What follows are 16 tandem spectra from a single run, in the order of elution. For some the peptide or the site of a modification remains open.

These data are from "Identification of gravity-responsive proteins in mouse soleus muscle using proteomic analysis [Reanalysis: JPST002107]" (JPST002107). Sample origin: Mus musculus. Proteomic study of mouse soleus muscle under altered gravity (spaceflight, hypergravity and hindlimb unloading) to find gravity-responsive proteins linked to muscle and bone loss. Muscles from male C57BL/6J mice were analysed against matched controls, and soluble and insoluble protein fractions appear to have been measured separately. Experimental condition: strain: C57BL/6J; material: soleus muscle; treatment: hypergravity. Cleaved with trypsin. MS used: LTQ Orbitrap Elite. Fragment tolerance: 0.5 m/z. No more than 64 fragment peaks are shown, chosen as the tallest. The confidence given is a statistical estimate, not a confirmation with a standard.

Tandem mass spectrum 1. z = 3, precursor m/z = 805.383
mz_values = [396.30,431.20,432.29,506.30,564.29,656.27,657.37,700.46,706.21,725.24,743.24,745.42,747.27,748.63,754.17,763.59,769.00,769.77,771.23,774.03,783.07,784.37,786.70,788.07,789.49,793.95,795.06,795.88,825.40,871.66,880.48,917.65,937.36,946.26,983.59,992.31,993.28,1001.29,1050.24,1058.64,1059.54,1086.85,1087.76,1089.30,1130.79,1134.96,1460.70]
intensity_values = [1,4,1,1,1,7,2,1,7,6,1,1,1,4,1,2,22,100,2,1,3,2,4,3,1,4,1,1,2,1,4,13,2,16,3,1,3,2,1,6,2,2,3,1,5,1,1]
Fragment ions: y4 431.20, y7 656.27, y20^2+ 917.65, y21^2+ 946.26, y23^2+ 1058.64, y23^3+ 706.21, y24^3+ 725.24, y25^2+ 1130.79, y17-18^2+ 788.07, b23-18^2+ 983.59, y4 13C 432.29, y7 13C 657.37
Call: GPSGPQGPSGPP(+15.99)GPKGNSGEPGAP(+15.99)GNK, 55%; alternatively something unlisted, 45%
Neutral mass: 2413.127 Da

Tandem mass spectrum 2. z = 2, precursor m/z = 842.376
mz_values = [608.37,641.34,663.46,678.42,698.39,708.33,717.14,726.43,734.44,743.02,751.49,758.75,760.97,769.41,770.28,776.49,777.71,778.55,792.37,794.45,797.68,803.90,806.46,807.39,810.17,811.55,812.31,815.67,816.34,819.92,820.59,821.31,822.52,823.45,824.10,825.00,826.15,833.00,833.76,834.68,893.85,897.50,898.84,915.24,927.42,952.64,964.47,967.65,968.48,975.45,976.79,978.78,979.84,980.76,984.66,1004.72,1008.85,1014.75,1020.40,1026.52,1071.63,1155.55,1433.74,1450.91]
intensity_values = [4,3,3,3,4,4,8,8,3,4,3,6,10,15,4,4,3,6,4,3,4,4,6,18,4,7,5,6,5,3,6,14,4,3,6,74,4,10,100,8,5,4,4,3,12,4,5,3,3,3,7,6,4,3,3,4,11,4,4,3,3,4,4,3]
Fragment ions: no assignments
Call: no peptide assigned
Neutral mass: 1682.737 Da

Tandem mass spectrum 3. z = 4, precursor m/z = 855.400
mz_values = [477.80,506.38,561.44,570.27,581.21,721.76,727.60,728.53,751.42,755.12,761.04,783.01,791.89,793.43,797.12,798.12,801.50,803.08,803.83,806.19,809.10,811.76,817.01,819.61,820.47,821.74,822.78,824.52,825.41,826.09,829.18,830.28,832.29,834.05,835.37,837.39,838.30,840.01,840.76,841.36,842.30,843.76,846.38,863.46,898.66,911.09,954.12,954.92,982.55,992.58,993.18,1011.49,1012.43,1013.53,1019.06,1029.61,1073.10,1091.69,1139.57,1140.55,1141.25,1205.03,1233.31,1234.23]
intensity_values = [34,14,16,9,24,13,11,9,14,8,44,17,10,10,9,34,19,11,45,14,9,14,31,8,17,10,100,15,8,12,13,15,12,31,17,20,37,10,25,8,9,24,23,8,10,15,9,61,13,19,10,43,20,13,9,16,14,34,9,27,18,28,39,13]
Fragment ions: y10^2+ 477.80, y11 1011.49, y11^2+ 506.38, y12 1139.57, y18^2+ 819.61, b10 824.52, b26^2+ 1140.55, b26^3+ 761.04, b28^2+ 1233.31, b28^3+ 822.78, b7-18 581.21, b10 13C 825.41, y11 13C 1012.43
Call: GNSGEPGAPGNKGDTGAKGEP(+15.99)GATGVQGPP(+15.99)GPAGEEGK, 20%; alternatively GNSGEPGAP(+15.99)GNKGDTGAKGEPGATGVQGPP(+15.99)GPAGEEGK, 5%; alternatively something unlisted, 75%
The doubt is over which residue is modified.
Neutral mass: 3417.571 Da

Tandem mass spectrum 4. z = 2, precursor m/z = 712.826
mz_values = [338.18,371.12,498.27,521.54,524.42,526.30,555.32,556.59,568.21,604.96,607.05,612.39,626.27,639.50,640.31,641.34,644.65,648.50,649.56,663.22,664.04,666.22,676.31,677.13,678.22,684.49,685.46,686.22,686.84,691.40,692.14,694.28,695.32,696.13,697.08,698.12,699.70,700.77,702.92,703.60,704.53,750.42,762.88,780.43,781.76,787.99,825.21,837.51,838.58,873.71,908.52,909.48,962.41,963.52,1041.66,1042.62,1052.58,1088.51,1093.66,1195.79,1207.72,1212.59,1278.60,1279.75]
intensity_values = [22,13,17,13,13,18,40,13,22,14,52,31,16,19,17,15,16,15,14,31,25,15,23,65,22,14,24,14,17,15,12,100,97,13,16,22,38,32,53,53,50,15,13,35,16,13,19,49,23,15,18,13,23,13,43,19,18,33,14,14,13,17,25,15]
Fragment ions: y9 1041.66, y11 1212.59, y11^2+ 607.05, y12^2+ 663.22, b6 568.21, b9 962.41, b10 1093.66, b11 1207.72, b12 1278.60, precursor-18^2+ 703.60, b9 13C 963.52, y9 13C 1042.62, b12 13C 1279.75
Call: VLGNPSNEEMNAK with a sodium ion in place of a proton (+21.982 Da); the site is not settled, 90%
Neutral mass: 1423.637 Da

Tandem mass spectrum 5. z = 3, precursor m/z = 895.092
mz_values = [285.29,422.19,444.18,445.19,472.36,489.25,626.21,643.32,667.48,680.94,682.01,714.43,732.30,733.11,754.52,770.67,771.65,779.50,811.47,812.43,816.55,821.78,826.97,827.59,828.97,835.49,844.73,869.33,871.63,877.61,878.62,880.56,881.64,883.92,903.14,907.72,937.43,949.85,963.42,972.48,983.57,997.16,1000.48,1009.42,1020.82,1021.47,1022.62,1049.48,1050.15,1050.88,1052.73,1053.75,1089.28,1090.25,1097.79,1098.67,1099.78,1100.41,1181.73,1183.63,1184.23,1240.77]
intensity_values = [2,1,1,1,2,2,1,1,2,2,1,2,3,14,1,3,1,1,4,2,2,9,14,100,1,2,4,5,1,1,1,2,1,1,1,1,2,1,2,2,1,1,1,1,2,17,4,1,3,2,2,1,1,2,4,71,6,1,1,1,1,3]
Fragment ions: y9 811.47, y23^2+ 1021.47, y26^3+ 770.67, y28^3+ 826.97, b19^2+ 844.73, b20^2+ 880.56, b21^2+ 937.43
Call: GFP(+15.99)GNPGPP(+15.99)GSP(+15.99)GAAGHQGAIGSP(+15.99)GPAGPR, 30%; alternatively something unlisted, 70%
Neutral mass: 2682.254 Da

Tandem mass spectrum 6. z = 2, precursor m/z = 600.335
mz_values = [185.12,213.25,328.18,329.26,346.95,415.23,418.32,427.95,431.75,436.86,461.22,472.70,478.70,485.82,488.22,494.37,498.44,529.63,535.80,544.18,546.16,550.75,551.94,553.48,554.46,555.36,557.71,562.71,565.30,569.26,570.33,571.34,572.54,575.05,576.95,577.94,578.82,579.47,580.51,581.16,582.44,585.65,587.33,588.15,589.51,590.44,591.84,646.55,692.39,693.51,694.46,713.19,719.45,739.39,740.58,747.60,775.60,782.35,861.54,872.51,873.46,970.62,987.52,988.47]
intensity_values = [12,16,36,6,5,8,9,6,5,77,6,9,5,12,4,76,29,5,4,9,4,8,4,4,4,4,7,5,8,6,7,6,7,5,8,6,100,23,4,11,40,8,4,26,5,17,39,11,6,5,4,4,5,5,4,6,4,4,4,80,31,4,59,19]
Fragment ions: y4 418.32, y5 589.51, y6 646.55, y7 775.60, y8 872.51, y8^2+ 436.86, y9 987.52, y9^2+ 494.37, b2 213.25, b3 328.18, b7 782.35, a2 185.12, y8 13C 873.46, y9 13C 988.47
Call: VLDPEGK(+43.01)GTIK, 55%; alternatively VLDPEGKGTIK(+43.01), 10%; alternatively something unlisted, 35%
The doubt is over which residue is modified.
Neutral mass: 1198.655 Da

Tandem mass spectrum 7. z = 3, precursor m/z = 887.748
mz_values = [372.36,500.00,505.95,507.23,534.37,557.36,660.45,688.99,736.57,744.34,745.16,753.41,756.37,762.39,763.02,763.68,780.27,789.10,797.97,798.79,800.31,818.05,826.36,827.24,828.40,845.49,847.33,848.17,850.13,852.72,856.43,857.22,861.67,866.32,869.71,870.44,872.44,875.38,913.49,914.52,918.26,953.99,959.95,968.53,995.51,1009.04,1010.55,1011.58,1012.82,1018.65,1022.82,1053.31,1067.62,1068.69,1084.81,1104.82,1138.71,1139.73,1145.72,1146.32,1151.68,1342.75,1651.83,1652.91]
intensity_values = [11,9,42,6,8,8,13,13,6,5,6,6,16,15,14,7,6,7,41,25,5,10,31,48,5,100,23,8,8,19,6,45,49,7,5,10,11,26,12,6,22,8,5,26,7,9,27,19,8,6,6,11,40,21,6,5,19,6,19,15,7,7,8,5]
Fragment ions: y4 372.36, y6 557.36, y9 800.31, y10 913.49, y11 1010.55, y11^2+ 505.95, y12 1067.62, y12^2+ 534.37, y13 1138.71, y15 1342.75, y21^2+ 918.26, y28^3+ 845.49, b8 756.37, b9 827.24, b13 1151.68, b15^2+ 660.45, b16^2+ 688.99, b17^2+ 762.39, b18^2+ 797.97, b19 1651.83, b19^2+ 826.36, b20^2+ 875.38, b22^2+ 959.95, b23^2+ 995.51, b24^2+ 1053.31, b26^2+ 1145.72, y23-18^2+ 1009.04, b17-18^2+ 753.41, a10 856.43, b9 13C 828.40, y10 13C 914.52, y11 13C 1011.58, y12 13C 1068.69, y13 13C 1139.73, b19 13C 1652.91
Call: GAP(+15.99)GDRGEAGPP(+15.99)GPAGFAGPP(+15.99)GADGQPGAK, 65%; alternatively GAP(+15.99)GDRGEAGPPGP(+15.99)AGFAGPP(+15.99)GADGQPGAK, 5%; alternatively something unlisted, 30%
The doubt is over which residue is modified.
Neutral mass: 2660.222 Da

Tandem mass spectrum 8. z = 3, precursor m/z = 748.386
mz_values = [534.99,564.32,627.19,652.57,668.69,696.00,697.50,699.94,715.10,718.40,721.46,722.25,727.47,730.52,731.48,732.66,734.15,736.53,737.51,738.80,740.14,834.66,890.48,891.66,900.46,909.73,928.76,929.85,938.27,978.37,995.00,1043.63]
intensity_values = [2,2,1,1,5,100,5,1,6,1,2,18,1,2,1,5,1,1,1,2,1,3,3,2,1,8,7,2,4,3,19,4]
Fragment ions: y14^2+ 668.69, y16^2+ 732.66, y20^2+ 909.73, y21^2+ 938.27, y22^2+ 995.00, y23^3+ 696.00, b17^2+ 722.25, b23^2+ 978.37, b11-18 890.48, b11-18 13C 891.66
Call: TGPP(+15.99)GPSGIAGPP(+15.99)GPP(+15.99)GAAGKEGIR, 30%; alternatively something unlisted, 70%
Neutral mass: 2242.136 Da

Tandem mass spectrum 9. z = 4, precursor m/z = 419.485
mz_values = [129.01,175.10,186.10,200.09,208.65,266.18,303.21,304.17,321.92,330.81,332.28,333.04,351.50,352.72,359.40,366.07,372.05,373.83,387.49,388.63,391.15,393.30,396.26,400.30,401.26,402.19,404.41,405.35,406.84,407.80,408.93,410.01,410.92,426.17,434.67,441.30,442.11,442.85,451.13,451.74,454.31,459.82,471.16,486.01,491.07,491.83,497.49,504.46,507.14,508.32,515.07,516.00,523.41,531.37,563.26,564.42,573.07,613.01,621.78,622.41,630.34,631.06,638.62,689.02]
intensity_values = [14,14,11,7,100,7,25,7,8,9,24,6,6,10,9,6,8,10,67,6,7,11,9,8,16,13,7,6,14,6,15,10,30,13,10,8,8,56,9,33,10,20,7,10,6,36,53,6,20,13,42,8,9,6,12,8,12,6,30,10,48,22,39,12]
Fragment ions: y1 175.10, y2 303.21, y3^2+ 208.65, y4 531.37, y4^2+ 266.18, y5^2+ 330.81, y8^2+ 515.07, y10^2+ 638.62, y10^3+ 426.17, y11^2+ 689.02, y11^3+ 459.82, y12^3+ 497.49, b2 186.10, b4 400.30, b5 563.26, b10^2+ 573.07, b11^2+ 630.34, y6^2+ or b7^2+ 387.49, b8^2+ or y7^2+ 451.74
Call: GKLTYT(-18.01)QQLEDLKR, 85%; alternatively something unlisted, 15%
Formula: C74H123N21O23; Bond coverage: 10 of 13; Neutral mass: 1673.911 Da

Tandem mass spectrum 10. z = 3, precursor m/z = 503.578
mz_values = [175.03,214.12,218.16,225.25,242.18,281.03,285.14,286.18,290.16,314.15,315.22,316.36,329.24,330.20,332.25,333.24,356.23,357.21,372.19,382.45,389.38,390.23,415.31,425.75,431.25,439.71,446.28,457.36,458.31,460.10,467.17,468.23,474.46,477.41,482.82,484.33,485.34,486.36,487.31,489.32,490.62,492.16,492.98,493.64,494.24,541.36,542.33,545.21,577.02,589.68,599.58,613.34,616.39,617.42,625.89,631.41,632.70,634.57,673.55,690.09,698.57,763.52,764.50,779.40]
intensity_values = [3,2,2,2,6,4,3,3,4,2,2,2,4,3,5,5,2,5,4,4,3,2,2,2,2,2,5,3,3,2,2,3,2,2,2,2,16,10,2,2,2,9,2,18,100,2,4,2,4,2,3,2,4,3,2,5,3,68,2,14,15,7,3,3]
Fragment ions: y3 332.25, y6 631.41, y11^2+ 577.02, y12^2+ 634.57, y13^2+ 698.57, b2 242.18, b3 357.21, b7 779.40, y5-17 485.34, a3 329.24
Call: LQDAEEAVEAVNAK with a sodium ion in place of a proton (+21.982 Da) (unlocalised), 90%
Neutral mass: 1507.712 Da

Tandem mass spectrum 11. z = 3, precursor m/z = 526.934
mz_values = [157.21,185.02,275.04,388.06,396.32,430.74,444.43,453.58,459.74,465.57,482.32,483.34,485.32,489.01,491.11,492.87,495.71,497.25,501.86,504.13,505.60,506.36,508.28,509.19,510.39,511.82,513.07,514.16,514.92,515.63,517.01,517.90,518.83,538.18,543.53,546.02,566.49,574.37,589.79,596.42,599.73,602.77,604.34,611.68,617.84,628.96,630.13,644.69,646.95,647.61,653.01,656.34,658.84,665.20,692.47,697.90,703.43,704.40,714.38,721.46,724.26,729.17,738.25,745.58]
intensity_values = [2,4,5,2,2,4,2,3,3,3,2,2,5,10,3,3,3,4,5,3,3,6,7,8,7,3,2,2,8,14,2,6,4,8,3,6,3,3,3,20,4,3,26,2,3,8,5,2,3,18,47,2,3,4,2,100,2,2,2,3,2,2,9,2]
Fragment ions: y4 574.37, y5 703.43, y11^2+ 647.61, y12^2+ 697.90, b2 185.02, b11^2+ 596.42, b12^2+ 653.01
Call: AITDAAMMAEE(+57.02)LKK, 40%; alternatively AITDAAMMAE(+57.02)ELKK, 15%; alternatively AITDAAMM(+57.02)AEELKK, 10%; alternatively AITDAAMMAEELK(+57.02)K, 10%; alternatively something unlisted, 25%
The doubt is over which residue is modified.
Neutral mass: 1577.780 Da

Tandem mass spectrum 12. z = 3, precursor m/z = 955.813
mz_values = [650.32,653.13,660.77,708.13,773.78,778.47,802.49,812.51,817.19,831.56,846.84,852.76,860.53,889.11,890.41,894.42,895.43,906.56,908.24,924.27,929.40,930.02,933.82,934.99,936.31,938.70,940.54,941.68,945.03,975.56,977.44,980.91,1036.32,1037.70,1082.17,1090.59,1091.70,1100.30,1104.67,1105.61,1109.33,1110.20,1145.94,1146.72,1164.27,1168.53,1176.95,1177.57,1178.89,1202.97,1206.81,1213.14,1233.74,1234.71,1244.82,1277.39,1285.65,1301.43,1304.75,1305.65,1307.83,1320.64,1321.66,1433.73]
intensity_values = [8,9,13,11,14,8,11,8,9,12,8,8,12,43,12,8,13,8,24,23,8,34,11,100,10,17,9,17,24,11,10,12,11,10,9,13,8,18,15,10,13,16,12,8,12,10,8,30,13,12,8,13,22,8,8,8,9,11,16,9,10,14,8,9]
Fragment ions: y7 860.53, y8 975.56, y9 1104.67, y10 1233.74, y11 1304.75, y13^2+ 773.78, y16^2+ 945.03, y22^2+ 1277.39, y23^3+ 894.42, b6 650.32, b7 778.47, b8 906.56, b10 1090.59, b12 1320.64, b13 1433.73, b15^2+ 817.19, b10 13C 1091.70, y9 13C 1105.61, y10 13C 1234.71, y11 13C 1305.65, b12 13C 1321.66
Call: ALQEAHQQALDDLQAEEDK(+57.02)VNTLTK, 60%; alternatively something unlisted, 40%
Neutral mass: 2864.417 Da

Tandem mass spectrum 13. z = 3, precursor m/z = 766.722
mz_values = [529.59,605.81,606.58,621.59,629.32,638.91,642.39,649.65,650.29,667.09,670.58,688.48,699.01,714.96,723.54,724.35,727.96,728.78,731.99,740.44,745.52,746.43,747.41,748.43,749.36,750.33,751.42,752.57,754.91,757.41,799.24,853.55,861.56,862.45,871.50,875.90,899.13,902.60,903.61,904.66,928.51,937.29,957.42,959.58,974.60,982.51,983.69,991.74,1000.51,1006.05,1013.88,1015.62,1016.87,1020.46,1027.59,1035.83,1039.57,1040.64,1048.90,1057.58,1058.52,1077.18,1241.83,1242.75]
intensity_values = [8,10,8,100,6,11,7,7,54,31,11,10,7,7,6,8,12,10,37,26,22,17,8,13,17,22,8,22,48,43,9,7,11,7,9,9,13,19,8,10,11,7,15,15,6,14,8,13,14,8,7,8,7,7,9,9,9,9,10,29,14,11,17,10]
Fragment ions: y5 688.48, y7 902.60, y8 1015.62, y10 1241.83, y10^2+ 621.59, y12^2+ 750.33, y16^2+ 1035.83, b7 928.51, b8 1057.58, b8^2+ 529.59, b11^2+ 699.01, b14^2+ 899.13, b8-18 1039.57, b5 or y5-18 670.58, y7 13C 903.61, b8 13C 1058.52, y10 13C 1242.75
Call: EVK(+57.02)QQEEEPEIDVWELLK, 25%; alternatively EVKQQE(+57.02)EEPEIDVWELLK, 10%; alternatively (+57.02)-EVKQQEEEPEIDVWELLK, 10%; alternatively EVKQQEEE(+57.02)PEIDVWELLK, 10%; alternatively something unlisted, 45%
The doubt is over which residue is modified.
Neutral mass: 2297.144 Da

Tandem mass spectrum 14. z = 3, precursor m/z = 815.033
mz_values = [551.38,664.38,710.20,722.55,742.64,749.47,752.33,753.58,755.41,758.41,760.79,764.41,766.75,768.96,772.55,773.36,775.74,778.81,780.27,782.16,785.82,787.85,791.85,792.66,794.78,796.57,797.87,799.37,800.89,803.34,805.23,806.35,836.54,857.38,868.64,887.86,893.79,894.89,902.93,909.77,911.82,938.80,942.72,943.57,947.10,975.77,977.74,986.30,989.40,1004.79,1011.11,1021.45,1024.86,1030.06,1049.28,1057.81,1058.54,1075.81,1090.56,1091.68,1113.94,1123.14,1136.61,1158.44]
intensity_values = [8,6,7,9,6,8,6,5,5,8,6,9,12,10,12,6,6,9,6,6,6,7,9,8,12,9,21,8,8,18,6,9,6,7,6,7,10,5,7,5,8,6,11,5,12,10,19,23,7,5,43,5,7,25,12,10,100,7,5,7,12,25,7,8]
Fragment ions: no assignments
Call: unknown
Neutral mass: 2442.077 Da

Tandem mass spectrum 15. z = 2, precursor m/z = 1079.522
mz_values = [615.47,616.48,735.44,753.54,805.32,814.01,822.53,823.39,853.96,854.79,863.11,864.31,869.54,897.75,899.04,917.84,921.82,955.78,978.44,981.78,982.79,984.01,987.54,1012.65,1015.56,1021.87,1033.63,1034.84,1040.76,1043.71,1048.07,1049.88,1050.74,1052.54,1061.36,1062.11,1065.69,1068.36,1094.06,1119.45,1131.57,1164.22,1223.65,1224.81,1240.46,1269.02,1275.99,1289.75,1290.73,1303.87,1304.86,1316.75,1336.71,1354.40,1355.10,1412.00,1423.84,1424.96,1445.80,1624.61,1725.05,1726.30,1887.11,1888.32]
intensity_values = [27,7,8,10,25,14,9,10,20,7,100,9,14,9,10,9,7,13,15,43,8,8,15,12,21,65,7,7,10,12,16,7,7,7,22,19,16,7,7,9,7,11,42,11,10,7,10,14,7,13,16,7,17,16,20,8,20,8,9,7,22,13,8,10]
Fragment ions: y5 615.47, y7 869.54, y11 1223.65, y12 1336.71, y13 1423.84, y16 1725.05, y16^2+ 863.11, y19^2+ 955.78, b8 735.44, b9 822.53, b14 1289.75, b19 1887.11, y9-98 981.78, y16-98^2+ 814.01, b16-98 1445.80, y5 13C 616.48, y9-98 13C 982.79, y11 13C 1224.81, b14 13C 1290.73, y13 13C 1424.96
Call: TFGGAPGFSLGSPLSS(+79.97)PVFPR, 80%; alternatively TFGGAPGFSLGSPLS(+79.97)SPVFPR, 15%
The doubt is over which residue is modified.
Neutral mass: 2157.029 Da

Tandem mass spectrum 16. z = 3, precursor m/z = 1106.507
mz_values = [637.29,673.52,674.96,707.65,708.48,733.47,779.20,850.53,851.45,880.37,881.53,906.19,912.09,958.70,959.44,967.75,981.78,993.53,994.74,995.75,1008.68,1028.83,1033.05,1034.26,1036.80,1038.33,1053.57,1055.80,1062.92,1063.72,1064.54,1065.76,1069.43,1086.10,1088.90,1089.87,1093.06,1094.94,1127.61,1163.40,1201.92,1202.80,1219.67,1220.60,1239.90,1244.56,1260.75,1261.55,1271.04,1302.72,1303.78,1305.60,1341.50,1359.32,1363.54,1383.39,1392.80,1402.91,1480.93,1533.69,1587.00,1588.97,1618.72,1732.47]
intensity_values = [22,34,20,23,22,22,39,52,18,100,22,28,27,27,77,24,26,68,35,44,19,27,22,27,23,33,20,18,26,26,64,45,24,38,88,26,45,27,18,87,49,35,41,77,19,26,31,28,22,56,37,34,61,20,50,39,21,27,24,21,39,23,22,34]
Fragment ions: y5 637.29, y7 779.20, y8 880.37, y9 993.53, y10 1064.54, y11 1201.92, y12 1302.72, y15 1587.00, y16^2+ 850.53, y20^2+ 1028.83, y21^2+ 1086.10, b12 1363.54, b15 1618.72, b19^2+ 1008.68, b22^2+ 1163.40, b23^2+ 1219.67, b25^2+ 1305.60, b26^2+ 1341.50, b11-18 1244.56, b21^2+ or y22-18^2+ 1127.61, y8 13C 881.53, y11 13C 1202.80, y12 13C 1303.78
Call: M(+15.99)ETYC(+57.02)NSGSTDTSS(-18.01)VINAVTHALTAATPYTR, 5%; alternatively M(+15.99)ETYC(+57.02)NSGSTDTS(-18.01)SVINAVTHALTAATPYTR, 5%; alternatively M(+15.99)ETYC(+57.02)NSGSTDT(-18.01)SSVINAVTHALTAATPYTR, 5%; alternatively M(+15.99)ETYC(+57.02)NSGSTD(-18.01)TSSVINAVTHALTAATPYTR, 5%; alternatively something unlisted, 80%
The doubt is over which residue is modified.
Neutral mass: 3316.499 Da